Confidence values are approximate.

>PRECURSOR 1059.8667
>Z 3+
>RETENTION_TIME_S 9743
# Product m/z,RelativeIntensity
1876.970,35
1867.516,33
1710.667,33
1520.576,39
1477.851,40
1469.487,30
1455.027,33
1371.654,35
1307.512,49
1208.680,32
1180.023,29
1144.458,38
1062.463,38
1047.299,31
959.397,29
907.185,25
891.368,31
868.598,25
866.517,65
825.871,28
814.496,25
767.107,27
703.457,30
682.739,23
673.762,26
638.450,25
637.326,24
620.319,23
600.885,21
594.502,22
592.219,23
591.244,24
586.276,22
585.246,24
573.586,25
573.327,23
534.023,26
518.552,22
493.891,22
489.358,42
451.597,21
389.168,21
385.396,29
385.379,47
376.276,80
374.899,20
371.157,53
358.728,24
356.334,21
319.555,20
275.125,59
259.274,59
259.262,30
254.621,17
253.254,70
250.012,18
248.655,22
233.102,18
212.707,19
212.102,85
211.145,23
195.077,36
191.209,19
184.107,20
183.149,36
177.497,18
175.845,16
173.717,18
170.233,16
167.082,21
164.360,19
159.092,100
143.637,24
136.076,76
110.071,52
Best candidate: HHNPDIEDGEYWINPNLGPIYDVIK[TMT6plex], strong
Elemental formula: C143[13C]4H214N35[15N]O43
Calculated monoisotopic mass: 3176.5770 Da
Explained intensity: 27%
Protein: Collagen, type II, alpha (MGAL_10B034337, A0A8B6FD83)
Measured neutral mass: 3176.578 Da
Order taken from the database: P4-E10, W12-I20, D22-V23
Fragment annotation: 376.276 -> y1, 489.358 -> y2, 703.457 -> y4, 866.517 -> y5, 275.125 -> b2, 389.168 -> b3, 1144.458 -> b10, 1307.512 -> b11, 371.157 -> b3-H2O, 110.071 -> immonium H, 136.076 -> immonium Y, 159.092 -> immonium W

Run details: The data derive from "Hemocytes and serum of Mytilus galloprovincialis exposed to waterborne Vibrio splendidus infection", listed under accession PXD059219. The sample was sourced from Mytilus galloprovincialis. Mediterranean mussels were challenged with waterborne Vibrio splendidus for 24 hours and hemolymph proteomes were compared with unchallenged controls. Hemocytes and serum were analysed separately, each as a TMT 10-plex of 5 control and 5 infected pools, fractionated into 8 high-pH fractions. The protease used was trypsin. Note that the instrument was LTQ Orbitrap Elite.